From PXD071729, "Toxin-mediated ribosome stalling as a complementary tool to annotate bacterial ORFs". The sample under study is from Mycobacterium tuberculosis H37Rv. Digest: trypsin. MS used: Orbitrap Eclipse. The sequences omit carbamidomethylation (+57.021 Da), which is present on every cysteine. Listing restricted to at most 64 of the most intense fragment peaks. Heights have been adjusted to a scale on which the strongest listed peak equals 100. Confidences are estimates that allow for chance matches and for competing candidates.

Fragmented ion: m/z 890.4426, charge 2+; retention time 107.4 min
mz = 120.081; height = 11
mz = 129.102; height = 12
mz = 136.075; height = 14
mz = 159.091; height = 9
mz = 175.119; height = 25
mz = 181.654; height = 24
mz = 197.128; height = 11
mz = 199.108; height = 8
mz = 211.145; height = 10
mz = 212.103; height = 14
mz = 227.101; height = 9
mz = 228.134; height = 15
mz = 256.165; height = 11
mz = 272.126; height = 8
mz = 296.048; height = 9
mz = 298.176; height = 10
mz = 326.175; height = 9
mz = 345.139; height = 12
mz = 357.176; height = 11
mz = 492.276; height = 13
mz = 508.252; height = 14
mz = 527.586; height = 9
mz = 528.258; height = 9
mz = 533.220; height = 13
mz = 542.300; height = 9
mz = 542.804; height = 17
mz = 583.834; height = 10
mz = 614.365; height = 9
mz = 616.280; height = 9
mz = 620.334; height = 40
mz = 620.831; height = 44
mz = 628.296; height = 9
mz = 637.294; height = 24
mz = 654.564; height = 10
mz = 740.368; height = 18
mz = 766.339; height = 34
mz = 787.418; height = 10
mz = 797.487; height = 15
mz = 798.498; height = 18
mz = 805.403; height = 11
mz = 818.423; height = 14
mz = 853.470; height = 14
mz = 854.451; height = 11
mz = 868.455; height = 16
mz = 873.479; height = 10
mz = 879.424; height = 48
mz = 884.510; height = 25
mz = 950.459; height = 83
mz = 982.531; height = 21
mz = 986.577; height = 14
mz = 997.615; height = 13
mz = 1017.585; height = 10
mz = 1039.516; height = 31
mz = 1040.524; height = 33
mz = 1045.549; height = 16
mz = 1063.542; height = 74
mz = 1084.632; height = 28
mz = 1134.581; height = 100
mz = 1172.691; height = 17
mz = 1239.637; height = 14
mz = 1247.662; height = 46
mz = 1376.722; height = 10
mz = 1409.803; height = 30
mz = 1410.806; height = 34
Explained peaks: y1 175.119, y4 508.252, y5 637.294, y6 766.339, y7 879.424, y8 950.459, y9 1063.542, y10 1134.581, y11 1247.662, b5 533.220, b3-H2O 272.126, b6-H2O 628.296, int. TNE 345.139, int. NEL 357.176, F immonium 120.081
Suggested sequence: TSTNELALAIEEFGER (almost certain, 99%)
Formula: C76H122N20O29 | Calculated mass: 1778.8687 Da | Cleavages seen: 9 of 15 | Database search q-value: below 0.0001 | Protein match: UPF0603 protein Rv2345 (Rv2345, P9WFJ5) | Position in protein: 233-248 | Residues whose order the peaks leave open: T1-E5, F13-E15
Likely interfering peptide: AALNPDLSLSPIAEVIR/2 at m/z 890.00, with b3 256.165, y7 797.487, y10 1084.632, y13 1409.803